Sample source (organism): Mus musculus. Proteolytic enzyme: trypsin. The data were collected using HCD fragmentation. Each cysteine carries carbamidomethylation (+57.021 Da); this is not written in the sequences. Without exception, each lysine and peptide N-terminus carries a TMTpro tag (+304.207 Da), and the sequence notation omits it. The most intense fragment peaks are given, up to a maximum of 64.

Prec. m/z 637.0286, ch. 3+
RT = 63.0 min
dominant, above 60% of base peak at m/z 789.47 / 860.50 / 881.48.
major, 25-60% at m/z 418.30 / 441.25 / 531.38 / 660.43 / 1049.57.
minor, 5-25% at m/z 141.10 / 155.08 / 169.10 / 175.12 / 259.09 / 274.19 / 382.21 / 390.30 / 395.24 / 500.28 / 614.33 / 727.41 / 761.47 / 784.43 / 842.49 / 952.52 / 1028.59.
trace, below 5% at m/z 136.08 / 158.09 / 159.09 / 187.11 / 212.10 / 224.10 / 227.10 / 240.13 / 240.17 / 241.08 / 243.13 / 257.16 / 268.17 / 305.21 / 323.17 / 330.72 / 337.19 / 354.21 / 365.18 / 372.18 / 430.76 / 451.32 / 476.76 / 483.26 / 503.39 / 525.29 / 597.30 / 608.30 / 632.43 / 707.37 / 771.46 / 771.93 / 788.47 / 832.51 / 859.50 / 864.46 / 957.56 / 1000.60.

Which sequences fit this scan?
1. IIEEAPAPGINPEVR	almost certain, 99%

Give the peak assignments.
AP-CO internal 141.10
PG internal 155.08
y1-NH3+ 158.09
AP internal 169.10
y1+ 175.12
NP internal 212.10
PE internal 227.10
APA internal 240.13
EE-H2O internal 241.08
IE internal 243.13
y2-NH3+ 257.16
EE internal 259.09
PGI internal 268.17
y2+ 274.19
intact tag 305.21
PAPG internal 323.17
APAP internal 337.19
IEE internal 372.18
PGIN internal 382.21
a1+ 390.30
b1+ 418.30
y8++ 441.25
y9++ 476.76
y4-NH3+ 483.26
y4+ 500.28
a2+ 503.39
y10++ 525.29
b2+ 531.38
y5-NH3+ 597.30
PGINPE internal 608.30
y5+ 614.33
a3+ 632.43
b3+ 660.43
y6+ 727.41
a4+ 761.47
b4-H2O+ 771.46
y7+ 784.43
b4+ 789.47
a5+ 832.51
b5-H2O+ 842.49
b5+ 860.50
y8-NH3+ 864.46
y8+ 881.48
y9+ 952.52
b6+ 957.56
a7+ 1000.60
b7+ 1028.59
y10+ 1049.57

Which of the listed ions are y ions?
y1, y2, y4, y5, y6, y7, y8, y9 and y10.

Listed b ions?
b1, b2, b3, b4, b5, b6 and b7.

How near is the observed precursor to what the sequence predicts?
Calc. m/z 637.0286, error -0.1 ppm.